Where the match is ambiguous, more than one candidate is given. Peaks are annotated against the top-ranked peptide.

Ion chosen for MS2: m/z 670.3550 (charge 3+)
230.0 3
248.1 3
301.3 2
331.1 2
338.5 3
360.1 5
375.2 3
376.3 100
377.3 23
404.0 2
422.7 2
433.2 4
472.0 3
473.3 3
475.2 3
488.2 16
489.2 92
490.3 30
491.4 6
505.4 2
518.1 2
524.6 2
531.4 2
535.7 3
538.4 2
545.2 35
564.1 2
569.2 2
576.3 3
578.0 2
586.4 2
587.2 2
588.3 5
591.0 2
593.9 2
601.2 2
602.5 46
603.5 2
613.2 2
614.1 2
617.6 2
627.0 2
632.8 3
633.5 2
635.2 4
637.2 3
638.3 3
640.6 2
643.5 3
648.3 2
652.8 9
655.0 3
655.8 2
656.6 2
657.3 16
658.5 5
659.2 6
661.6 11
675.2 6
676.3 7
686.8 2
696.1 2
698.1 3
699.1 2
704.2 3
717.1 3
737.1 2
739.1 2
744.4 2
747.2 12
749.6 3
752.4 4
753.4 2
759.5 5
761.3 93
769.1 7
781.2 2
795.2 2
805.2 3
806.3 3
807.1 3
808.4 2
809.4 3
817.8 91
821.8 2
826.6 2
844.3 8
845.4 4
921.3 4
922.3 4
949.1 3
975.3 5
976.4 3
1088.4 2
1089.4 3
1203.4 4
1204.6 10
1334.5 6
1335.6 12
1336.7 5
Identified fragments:
376.3: y1
377.3: y1+i
488.2: b6^2
489.2: y2
490.3: y2+i
545.2: b7^2
587.2: b3
602.5: b8^2
657.3: y3-H2O
658.5: y3-H2O+i
761.3: b10^2
817.8: b11^2
844.3: b5
845.4: b5+i
975.3: b6
976.4: b6+i
1088.4: b7
1203.4: b8
1334.5: b9
Hits: {"(tmt)-VEEEQMLDMWIK(tmt)": "99%"}
Modifications: a TMT 6/10/11-plex tag on the N-terminus and a TMT 6/10/11-plex tag on K12; Chemical formula: C84[13C]8H147N17[15N]2O26S2; Monoisotopic mass: 2008.0415 Da; Share of listed intensity explained: 68%; Bonds covered: 8 of 11; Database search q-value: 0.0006; Observed mass: 2008.043 Da

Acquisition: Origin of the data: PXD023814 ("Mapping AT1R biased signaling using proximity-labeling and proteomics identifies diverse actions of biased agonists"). This one is from Homo sapiens. Digestion was done with trypsin. MS2 fragmentation method: CID. The fragment scans are low resolution (about ±0.5 m/z).